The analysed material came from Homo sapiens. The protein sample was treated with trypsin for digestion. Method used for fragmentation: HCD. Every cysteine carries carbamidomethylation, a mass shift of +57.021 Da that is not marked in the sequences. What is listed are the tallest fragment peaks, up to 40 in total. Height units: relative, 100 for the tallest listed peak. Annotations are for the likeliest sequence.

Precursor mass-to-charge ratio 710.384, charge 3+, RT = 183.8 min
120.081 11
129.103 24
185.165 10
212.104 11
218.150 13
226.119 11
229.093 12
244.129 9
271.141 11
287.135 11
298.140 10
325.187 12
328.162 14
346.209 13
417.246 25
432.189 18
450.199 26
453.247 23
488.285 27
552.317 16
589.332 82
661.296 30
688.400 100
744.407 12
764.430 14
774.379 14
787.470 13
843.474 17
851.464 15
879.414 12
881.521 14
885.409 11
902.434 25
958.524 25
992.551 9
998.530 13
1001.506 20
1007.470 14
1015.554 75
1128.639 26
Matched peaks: y1-18 = 129.103; int PN = 212.104; y2 = 218.150; int TAA-18 = 226.119; int GGN = 229.093; int TAA = 244.129; int GNV = 271.141; b2 = 287.135; int PNL = 325.187; int GGNV = 328.162; y3 = 346.209; y4 = 417.246; b3-18 = 432.189; b3 = 450.199; int PNLQ = 453.247; y5 = 488.285; int PNLQV = 552.317; y6 = 589.332; b5 = 661.296; y7 = 688.400; b6 = 774.379; y8 = 787.470; b7-17 = 885.409; b7 = 902.434; y10 = 958.524; y11-17 = 998.530; b8 = 1001.506; y11 = 1015.554; y12 = 1128.639
Match: [+43.0058]-DKYPNLQVIGGNVVTAAQAK (0.99)
From protein: Inosine-5'-monophosphate dehydrogenase 2 (IMPDH2, P12268); Residues: 292-311; Organism: Homo sapiens; Precursor neutral mass: 2128.130 Da